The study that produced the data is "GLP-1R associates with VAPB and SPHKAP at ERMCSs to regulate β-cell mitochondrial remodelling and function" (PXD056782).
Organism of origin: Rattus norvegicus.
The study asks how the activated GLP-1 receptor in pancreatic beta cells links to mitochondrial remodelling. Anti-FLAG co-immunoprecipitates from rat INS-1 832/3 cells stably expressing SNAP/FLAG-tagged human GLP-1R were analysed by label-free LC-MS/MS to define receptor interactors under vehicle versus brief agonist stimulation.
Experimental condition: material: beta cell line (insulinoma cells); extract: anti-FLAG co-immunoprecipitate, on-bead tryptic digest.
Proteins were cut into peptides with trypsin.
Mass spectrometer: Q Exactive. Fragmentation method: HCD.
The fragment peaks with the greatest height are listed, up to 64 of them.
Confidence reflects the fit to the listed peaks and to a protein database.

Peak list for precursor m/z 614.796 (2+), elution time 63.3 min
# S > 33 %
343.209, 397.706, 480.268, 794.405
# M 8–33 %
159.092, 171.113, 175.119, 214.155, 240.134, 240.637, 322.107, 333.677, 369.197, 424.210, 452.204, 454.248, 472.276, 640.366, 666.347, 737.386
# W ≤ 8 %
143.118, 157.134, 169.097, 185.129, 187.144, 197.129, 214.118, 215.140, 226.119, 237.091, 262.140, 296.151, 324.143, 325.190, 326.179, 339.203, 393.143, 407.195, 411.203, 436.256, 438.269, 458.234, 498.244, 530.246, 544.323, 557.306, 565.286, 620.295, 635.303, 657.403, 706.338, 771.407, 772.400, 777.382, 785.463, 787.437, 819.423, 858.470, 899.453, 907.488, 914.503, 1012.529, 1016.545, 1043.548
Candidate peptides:
1. VAC[Trioxidation]IGAWHPAR [good, 90%]
Modified residues: trioxidation on C3
Calculated monoisotopic mass: 1227.5819 Da
Intensity explained: 68%
Cleavages seen: 8 of 10
Residues the ladder does not order: V1-A2, P9-A10
Peak annotations: 143.118 a2 | 159.092 Imm-W | 169.097 int. PA | 171.113 b2 | 175.119 y1 | 296.151 int. WH-28 | 322.107 b3 | 324.143 int. WH | 326.179 y3-17 | 333.677 y5^2+ | 343.209 y3 | 369.197 y6^2+ | 393.143 int. AC[Trioxidation]IG | 397.706 y7^2+ | 452.204 int. GAWH | 454.248 y8^2+ | 480.268 y4 | 666.347 y5 | 737.386 y6 | 777.382 y7-17 | 794.405 y7 | 907.488 y8